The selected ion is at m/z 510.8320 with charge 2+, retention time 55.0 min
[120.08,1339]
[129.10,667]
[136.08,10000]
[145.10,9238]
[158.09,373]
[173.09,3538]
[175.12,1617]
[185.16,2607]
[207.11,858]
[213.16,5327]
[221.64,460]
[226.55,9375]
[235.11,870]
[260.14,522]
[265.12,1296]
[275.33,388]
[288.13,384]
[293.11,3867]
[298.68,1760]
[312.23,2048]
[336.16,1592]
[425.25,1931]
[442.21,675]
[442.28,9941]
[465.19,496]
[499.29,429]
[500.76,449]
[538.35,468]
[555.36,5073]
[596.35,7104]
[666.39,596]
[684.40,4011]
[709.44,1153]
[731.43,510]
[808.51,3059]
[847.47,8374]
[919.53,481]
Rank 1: IVVIPAGVPR (prob. 99%)
Mods: none
Chemical formula: C48H85N13O11
Theoretical neutral mass: 1019.6492 Da
Error: +0.3 ppm
Bond coverage: 4 of 9
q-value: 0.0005
Observed mass: 1019.649 Da
Residues whose order the peaks leave open: I1-V2, P5-P9
Ions assigned: 158.09 = y(1)-NH3, 175.12 = y(1), 185.16 = a(2), 213.16 = b(2), 298.68 = y(6)²⁺, 312.23 = b(3), 596.35 = y(6), 709.44 = y(7), 808.51 = y(8)

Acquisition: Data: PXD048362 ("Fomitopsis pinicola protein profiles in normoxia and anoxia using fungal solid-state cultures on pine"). Derived from Fomitopsis pinicola. Digest: trypsin. Tandem mass spectra were obtained on Orbitrap Exploris 480.